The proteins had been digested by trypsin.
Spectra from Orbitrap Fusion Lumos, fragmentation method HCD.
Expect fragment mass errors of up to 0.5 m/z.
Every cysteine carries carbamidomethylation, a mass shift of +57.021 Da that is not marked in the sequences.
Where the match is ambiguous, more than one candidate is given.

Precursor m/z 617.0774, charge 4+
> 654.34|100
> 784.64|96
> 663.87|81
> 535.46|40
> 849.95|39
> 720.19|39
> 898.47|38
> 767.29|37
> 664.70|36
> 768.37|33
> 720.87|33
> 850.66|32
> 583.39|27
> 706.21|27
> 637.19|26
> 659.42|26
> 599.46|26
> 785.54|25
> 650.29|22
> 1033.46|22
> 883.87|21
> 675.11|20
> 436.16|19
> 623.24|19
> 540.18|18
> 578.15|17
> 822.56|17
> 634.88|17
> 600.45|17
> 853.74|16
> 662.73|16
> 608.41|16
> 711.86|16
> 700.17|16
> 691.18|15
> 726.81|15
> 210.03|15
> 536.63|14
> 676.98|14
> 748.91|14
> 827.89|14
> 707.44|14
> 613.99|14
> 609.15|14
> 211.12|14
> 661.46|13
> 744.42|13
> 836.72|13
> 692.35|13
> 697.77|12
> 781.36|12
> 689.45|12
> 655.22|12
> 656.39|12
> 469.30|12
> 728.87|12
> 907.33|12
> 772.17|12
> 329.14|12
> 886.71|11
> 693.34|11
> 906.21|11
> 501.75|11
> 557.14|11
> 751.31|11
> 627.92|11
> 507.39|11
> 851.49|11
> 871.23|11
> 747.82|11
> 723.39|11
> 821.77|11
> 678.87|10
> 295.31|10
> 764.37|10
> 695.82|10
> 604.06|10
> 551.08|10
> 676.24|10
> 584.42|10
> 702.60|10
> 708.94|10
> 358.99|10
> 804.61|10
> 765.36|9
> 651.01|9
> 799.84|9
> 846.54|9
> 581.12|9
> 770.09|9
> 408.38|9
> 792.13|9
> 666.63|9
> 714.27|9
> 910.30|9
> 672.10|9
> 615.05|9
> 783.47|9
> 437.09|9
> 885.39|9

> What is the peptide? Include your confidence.
1) GAGHLVPTDRPGPALQMIANFFR [0.99]

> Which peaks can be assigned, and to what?
436.16: b5+
469.30: y3+
535.46: b6+
536.63: b6+ iso1
583.39: y4+
584.42: y4+ iso1
654.34: y5+
655.22: y5+ iso1
663.87: b14++
720.19: b15++
767.29: y6+
784.64: b16++
849.95: b17++
898.47: y7+